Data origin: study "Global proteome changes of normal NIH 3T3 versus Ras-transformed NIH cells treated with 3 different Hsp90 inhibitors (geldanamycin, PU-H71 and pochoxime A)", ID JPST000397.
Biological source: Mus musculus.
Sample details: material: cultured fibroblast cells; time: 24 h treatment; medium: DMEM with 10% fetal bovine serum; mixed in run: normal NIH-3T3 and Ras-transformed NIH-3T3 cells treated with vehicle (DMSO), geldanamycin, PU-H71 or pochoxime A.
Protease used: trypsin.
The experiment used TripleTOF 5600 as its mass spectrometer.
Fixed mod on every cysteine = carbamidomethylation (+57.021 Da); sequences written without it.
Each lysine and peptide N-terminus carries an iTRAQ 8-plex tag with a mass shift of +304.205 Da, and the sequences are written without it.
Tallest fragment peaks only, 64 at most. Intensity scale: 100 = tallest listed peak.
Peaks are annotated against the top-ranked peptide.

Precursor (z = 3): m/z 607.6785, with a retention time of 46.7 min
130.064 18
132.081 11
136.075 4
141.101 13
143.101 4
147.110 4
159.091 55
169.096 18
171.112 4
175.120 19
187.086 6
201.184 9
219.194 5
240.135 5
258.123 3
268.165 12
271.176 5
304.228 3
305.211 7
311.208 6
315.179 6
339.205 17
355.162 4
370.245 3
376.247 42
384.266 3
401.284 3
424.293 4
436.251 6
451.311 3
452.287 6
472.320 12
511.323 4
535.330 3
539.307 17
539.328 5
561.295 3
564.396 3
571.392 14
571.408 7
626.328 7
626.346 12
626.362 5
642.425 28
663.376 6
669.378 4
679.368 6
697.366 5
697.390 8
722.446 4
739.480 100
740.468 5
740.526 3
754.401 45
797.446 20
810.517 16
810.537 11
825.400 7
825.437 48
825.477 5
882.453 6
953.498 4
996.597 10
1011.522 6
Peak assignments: 175.120 = y1+ +R, 401.284 = y3+ +LL, 472.320 = y4+ +A, 571.392 = y5+ +V, 642.425 = y6+ +A, 739.480 = y7+ +P, 370.245 = y7++, 810.517 = y8+ +A, 996.597 = y9+ +W, 376.247 = b1+ +A, 539.307 = b2+ +Y, 626.346 = b3+ +S, 697.390 = b4+ +A, 754.401 = b5+ +G, 825.437 = b6+ +A, 1011.522 = b7+ +W, 271.176 = y2-NH3+, 384.266 = y3-NH3+, 722.446 = y7-NH3+, 679.368 = b4-H2O+, 511.323 = a2+, 797.446 = a6+, 141.101 = internal AP-CO, 169.096 = internal AP, 171.112 = internal AV, 240.135 = internal APA, 258.123 = internal AW, 268.165 = internal PAV, 452.287 = internal PAVAL, 136.075 = immonium Y, 159.091 = immonium W, 305.211 = intact tag
Assignment: AYSAGAWAPAVALLR
Reliability: 99%
Not ruled out: n/a
PTMs: only the fixed ones
Molecular formula: C78[13C]7H133N22[15N]O21
Precursor mass error: -6.3 ppm
Bonds covered: 13 of 14
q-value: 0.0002
Protein: Prolyl 3-hydroxylase 3 (P3h3, Q8CG70)
Taxon: Mus musculus
Observed mass: 1820.014 Da